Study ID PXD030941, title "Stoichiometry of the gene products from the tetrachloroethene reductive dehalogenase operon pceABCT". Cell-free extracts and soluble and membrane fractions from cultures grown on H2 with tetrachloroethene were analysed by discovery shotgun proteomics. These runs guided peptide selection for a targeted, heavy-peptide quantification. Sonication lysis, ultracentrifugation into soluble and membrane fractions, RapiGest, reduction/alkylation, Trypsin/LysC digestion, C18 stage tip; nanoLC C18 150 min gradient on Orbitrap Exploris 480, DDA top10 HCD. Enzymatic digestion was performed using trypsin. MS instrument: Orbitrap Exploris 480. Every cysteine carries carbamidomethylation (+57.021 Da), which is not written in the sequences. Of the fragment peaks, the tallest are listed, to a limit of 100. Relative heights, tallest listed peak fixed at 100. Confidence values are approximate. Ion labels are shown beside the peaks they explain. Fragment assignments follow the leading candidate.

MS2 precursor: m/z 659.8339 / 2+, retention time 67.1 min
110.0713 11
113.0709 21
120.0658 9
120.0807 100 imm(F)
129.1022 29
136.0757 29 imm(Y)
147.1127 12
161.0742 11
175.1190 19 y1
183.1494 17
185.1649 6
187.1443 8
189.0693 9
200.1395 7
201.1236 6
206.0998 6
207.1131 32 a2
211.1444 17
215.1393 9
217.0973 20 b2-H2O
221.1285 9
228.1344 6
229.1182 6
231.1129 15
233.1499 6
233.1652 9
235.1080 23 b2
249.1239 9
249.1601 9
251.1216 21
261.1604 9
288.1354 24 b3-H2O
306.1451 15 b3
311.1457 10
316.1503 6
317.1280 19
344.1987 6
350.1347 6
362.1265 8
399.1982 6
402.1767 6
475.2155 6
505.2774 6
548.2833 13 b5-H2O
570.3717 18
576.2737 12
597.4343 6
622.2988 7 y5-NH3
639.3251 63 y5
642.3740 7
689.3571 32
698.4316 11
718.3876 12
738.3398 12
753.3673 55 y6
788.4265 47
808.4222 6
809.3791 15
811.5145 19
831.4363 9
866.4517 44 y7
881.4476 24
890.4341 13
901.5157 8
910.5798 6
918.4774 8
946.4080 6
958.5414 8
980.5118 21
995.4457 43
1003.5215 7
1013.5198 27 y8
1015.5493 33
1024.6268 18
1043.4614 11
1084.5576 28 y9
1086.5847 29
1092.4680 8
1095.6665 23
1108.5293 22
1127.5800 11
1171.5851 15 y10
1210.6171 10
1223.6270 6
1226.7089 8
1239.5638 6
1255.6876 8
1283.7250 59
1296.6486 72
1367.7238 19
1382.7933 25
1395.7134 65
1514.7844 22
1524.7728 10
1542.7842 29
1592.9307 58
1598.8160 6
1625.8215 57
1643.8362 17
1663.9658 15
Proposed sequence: FSAFLNPGFYR
Probability correct: 99%
Chemical formula: C65H87N15O15 | Calculated mass: 1317.6506 Da | Mass error: +2.0 ppm | Intensity explained: 28% | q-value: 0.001 | Precursor neutral mass: 1317.653 Da
Looks chimeric with: GMQAPLVGMANVLQGPIRK (3+, m/z 660.70): 147.1127 y1, 189.0693 b2, 317.1280 b3, 570.3717 y5, 698.4316 y6, 811.5145 y7, 910.5798 y8, 1024.6268 y9, 1095.6665 y10, 1226.7089 y11, 1283.7250 y12, 1382.7933 y13, 1592.9307 y15, 1663.9658 y16